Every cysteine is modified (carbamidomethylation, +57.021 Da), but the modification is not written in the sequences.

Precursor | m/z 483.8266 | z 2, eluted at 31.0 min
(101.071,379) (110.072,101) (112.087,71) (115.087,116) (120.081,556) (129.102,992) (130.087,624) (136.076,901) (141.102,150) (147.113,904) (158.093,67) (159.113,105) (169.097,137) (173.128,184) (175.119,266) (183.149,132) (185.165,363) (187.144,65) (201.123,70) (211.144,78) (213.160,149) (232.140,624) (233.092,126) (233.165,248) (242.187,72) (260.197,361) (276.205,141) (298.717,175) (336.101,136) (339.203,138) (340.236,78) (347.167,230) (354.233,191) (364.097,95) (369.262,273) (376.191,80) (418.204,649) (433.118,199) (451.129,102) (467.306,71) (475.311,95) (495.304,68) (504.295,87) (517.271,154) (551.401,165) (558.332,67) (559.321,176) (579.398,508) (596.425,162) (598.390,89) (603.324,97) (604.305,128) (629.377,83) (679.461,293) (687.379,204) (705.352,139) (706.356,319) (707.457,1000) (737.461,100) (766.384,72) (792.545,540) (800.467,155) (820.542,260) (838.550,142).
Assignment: LVRPLQLK
Confidence in the match: 0.99
Lower-ranked matches: -
Mods: none
Formula: C45H83N13O10
Theoretical neutral mass: 965.6386 Da
Precursor error: +0.1 ppm
Intensity explained: 49%
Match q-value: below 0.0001
From protein: SAP domain-containing protein (CHLRE_11g467576v5, A0A2K3D7C1)
Position in protein: 13-20
Observed mass: 965.639 Da
Fragment assignments: 147.113 = y1, 260.197 = y2, 598.390 = y5, 213.160 = b2, 369.262 = b3, 579.398 = b5, 707.457 = b6, 354.233 = b6^2, 820.542 = b7, 129.102 = y1-H2O, 130.087 = y1-NH3, 242.187 = y2-H2O, 737.461 = y6-NH3, 185.165 = a2, 551.401 = a5, 679.461 = a6, 792.545 = a7, 475.311 = prec-NH3^2, 339.203 = internal PLQ, 495.304 = internal RPLQ, 101.071 = immonium Q, 112.087 = immonium R-NH3

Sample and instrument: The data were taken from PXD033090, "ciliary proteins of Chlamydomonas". The sample material stems from Chlamydomonas reinhardtii. Protein digestion was performed with trypsin. MS/MS on Q Exactive HF, fragmentation by HCD.